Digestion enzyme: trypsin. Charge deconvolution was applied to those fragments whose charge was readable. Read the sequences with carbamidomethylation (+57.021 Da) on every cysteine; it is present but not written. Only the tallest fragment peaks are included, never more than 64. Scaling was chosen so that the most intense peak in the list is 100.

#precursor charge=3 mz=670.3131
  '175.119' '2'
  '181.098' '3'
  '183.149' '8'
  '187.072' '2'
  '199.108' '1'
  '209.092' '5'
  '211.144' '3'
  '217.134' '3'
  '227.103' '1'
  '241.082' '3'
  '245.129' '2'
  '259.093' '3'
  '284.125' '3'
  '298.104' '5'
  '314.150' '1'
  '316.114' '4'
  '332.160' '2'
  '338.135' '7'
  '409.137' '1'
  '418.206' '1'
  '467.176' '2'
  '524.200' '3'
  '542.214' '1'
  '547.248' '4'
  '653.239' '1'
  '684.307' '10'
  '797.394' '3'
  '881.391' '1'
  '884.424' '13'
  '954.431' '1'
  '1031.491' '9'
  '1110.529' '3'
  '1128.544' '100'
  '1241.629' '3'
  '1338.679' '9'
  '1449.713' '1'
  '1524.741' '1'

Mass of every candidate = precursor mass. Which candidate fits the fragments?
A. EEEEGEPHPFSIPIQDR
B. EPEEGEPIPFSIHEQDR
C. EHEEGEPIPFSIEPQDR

B
Ion matches (b and y): 3 for A, 14 for B and 2 for C.

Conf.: confident, 99%
Fragment annotation:
mz,ion
175.119,y1
418.206,y3
547.248,y4
684.307,y5
797.394,y6
884.424,y7
1031.491,y8
1128.544,y9
1241.629,y10
1338.679,y11
1524.741,y13
227.103,b2
542.214,b5
881.391,b8
1110.529,y9-H2O
1449.713,y12-H2O
209.092,b2-H2O
338.135,b3-H2O
467.176,b4-H2O
524.200,b5-H2O
653.239,b6-H2O
199.108,a2
183.149,int(PI-CO)
187.072,int(EG)
211.144,int(PI)
217.134,int(PF-CO)
241.082,int(EE-H2O)
245.129,int(PF)
259.093,int(EE)
284.125,int(GEP)
298.104,int(EEG-H2O)
314.150,int(PFS-H2O)
316.114,int(EEG)
332.160,int(PFS)